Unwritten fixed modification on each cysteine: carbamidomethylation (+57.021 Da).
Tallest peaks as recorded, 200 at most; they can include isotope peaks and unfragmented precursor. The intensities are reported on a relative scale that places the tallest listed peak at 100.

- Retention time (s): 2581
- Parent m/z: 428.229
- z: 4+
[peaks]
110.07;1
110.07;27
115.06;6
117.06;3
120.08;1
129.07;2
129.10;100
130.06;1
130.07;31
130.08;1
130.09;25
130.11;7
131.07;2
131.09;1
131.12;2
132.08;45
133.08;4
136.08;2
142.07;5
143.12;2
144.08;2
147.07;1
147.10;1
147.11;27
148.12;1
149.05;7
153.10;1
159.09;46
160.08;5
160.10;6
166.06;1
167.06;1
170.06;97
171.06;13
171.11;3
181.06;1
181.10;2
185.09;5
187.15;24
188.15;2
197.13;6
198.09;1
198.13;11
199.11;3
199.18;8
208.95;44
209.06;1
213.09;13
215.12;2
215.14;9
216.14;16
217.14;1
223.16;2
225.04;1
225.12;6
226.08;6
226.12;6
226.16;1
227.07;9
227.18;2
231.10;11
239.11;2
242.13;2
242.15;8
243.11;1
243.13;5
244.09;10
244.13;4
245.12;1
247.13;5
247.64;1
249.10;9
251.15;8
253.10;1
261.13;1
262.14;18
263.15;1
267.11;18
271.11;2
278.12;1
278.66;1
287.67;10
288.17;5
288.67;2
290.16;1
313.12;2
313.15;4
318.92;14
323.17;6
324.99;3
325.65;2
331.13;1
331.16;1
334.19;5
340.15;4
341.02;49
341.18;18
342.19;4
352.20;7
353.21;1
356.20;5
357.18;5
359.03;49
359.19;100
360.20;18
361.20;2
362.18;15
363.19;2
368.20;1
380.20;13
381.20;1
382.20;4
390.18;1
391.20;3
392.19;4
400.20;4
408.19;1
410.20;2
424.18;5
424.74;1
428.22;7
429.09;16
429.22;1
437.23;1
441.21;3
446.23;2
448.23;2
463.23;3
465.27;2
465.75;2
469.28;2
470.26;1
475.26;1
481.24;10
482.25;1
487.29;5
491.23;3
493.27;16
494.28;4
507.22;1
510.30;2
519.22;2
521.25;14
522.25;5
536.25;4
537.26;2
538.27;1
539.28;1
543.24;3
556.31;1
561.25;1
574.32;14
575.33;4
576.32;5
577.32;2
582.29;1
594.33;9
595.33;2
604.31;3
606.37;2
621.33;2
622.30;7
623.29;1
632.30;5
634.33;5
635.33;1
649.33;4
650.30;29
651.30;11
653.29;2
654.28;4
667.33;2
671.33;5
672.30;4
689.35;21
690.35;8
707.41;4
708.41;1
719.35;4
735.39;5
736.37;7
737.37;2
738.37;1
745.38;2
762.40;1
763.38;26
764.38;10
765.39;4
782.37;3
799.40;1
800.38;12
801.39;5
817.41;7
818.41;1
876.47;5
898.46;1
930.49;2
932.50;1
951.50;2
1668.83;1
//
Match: WTIHELLQDSKPDK
Assignment confidence: near certain
Lower-ranked matches: none in contention
PTMs: none; Calculated mass: 1708.8784 Da; Explained intensity: 38%; Protein: Coiled-coil domain-containing protein 107 (CCDC107, Q8WV48); Protein positions: 154-167; Organism: Homo sapiens; Neutral mass: 1708.887 Da; Stretches of unproven order: W1-I3, H4-E5
Labelled peaks:
359.19  y3
129.10  y1-H2O
159.09  Imm-W
147.11  y1
110.07  Imm-H
130.09  y1-NH3
689.35  y6
360.20  y3 iso1
341.18  y3-H2O
262.14  y2
362.18  internal IHE-H2O
574.32  y5
380.20  internal IHE
800.38  y7-NH3
287.67  y5 2+
481.24  internal TIHE
690.35  y6 iso1
428.22  internal DSKP
817.41  y7
352.20  internal TIH
160.10  Imm-W iso1
487.29  y4
334.19  internal TIH-H2O
357.18  internal LQD
801.39  y7-NH3 iso1
288.17  y5 2+ iso1
313.15  internal DSK-H2O
244.13  y2-H2O
342.19  y3-H2O iso1
400.20  y7-H2O 2+
575.33  y5 iso1
465.75  y8 2+
930.49  y8
313.12  internal QDS-H2O
361.20  y3 iso2
469.28  y4-H2O
667.33  b5
288.67  y5 2+ iso2
363.19  internal IHE-H2O iso1
331.16  internal DSK
331.13  internal QDS
381.20  internal IHE iso1
799.40  y7-H2O
818.41  y7 iso1
263.15  y2 iso1
482.25  internal TIHE iso1
353.21  internal TIH iso1
556.31  y5-H2O
245.12  y2-NH3
148.12  y1 iso1
437.23  y11 3+
278.66  y5-H2O 2+
131.09  y1-NH3 iso1
429.22  internal DSKP iso1
470.26  y4-NH3

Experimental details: Derived from Homo sapiens. Fragmentation used: HCD.